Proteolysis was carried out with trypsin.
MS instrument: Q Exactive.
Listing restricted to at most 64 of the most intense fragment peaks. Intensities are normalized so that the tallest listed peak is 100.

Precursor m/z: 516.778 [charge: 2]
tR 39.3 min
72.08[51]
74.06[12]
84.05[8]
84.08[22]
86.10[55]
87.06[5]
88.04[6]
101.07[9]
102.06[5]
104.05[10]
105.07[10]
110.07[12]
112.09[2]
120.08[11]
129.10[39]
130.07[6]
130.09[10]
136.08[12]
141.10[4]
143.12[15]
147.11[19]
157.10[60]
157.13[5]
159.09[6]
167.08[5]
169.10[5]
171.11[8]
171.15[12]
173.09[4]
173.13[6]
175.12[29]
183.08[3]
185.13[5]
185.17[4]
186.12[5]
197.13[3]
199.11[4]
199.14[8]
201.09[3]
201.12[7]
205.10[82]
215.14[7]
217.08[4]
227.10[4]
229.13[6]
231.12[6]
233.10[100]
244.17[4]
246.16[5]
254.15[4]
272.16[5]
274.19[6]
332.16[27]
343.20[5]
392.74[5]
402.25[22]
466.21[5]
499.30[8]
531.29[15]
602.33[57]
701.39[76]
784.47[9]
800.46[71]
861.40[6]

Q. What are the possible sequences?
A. TMVVAEGVAR
Conf.: 0.99
Lower-ranked matches: none close

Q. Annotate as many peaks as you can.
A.
72.08 immonium V
74.06 a1
84.05 immonium E-18
102.06 immonium E
104.05 immonium M
112.09 immonium R-17
129.10 internal-GV-28
143.12 internal-VA-28
157.10 internal-GV
171.11 internal-VA
171.15 internal-VV-28
173.09 internal-AE-28
175.12 y1
183.08 internal-AE-18
199.14 internal-VV
201.09 internal-AE
205.10 a2
229.13 y2-17
231.12 internal-MV
233.10 b2
246.16 y2
332.16 b3
402.25 y4
531.29 y5
602.33 y6
701.39 y7
800.46 y8

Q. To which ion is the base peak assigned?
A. The peak at m/z 233.10 is the ion b2, which here means the first 2 residues (TM), charge 1+.

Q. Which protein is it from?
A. Protein kinase domain-containing protein (aarF, A0A9W6GRL3, Methylocystis echinoides), residues 405 to 414 (not unique: other genes encoding it, 1).

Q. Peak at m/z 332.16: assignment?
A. m/z 332.16 is identified as b3, representing the first 3 residues (TMV), charge 1+.

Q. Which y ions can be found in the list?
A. y1, y2, y4, y5, y6, y7 and y8.